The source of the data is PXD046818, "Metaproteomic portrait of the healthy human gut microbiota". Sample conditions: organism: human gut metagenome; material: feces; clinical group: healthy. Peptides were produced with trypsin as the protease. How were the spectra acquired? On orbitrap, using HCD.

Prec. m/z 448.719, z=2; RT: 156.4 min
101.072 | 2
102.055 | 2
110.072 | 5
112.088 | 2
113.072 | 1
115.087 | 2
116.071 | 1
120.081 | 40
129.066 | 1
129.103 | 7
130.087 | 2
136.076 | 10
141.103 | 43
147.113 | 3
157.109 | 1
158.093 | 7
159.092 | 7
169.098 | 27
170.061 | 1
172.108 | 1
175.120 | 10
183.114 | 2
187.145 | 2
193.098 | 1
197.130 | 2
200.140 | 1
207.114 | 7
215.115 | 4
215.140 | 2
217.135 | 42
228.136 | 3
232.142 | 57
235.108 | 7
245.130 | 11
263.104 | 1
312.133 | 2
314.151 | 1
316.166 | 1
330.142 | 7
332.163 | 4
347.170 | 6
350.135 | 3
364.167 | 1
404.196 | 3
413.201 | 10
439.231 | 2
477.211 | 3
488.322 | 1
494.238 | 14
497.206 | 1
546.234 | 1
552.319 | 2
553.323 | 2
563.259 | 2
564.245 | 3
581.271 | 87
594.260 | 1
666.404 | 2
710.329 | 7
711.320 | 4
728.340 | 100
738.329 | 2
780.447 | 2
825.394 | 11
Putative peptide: APFSFDGR (confidence 99%)
Explained intensity: 88%; Backbone bonds with an ion: 7 of 7; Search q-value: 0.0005; Residues the ladder does not order: none
Annotated peaks: y_1+ = 175.120 | y_2+ = 232.142 | y_3+ = 347.170 | y_4+ = 494.238 | y_5+ = 581.271 | y_6+ = 728.340 | y_7+ = 825.394 | y_7++ = 413.201 | b_2+ = 169.098 | b_3+ = 316.166 | y_1-H2O+ = 157.109 | y_1-NH3+ = 158.093 | y_2-NH3+ = 215.115 | y_3-NH3+ = 330.142 | y_4-NH3+ = 477.211 | y_5-H2O+ = 563.259 | y_5-NH3+ = 564.245 | y_6-H2O+ = 710.329 | y_6-NH3+ = 711.320 | y_7-H2O++ = 404.196 | a_2+ = 141.103 | int FS-CO = 207.114 | int PF-CO = 217.135 | int FS = 235.108 | int PF = 245.130 | int FD = 263.104 | int PFS-H2O = 314.151 | int PFS = 332.163 | int SFD = 350.135 | int FSFD = 497.206 | int PFSFD = 594.260 | R-NH3 immonium = 112.088 | F immonium = 120.081